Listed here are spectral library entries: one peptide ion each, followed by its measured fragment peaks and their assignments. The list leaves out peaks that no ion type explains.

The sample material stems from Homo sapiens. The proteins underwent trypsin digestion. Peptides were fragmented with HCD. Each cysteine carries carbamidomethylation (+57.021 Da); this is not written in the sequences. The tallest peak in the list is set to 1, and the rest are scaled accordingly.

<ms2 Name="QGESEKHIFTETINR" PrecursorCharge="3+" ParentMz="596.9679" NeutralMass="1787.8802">
<mzs>101.071 102.055 110.072 120.081 158.092 175.118 390.169 446.219 503.292 565.799 590.964 591.294 632.334 733.381 880.449 993.535</mzs>
<intensities>0.24 0.19 0.27 0.44 0.22 0.71 0.23 0.24 0.42 0.17 0.33 0.62 0.34 0.91 1.00 0.23</intensities>
<annotation>"a1" "Imm-E" "Imm-H" "Imm-F" "a2" "y1" "b7-NH3 2+" "b8-H2O 2+" "y4" "y9 2+" "p-H2O 3+" "p-NH3 3+" "y5" "y6" "y7" "y8"</annotation>
</ms2>
Assignment confidence: 99%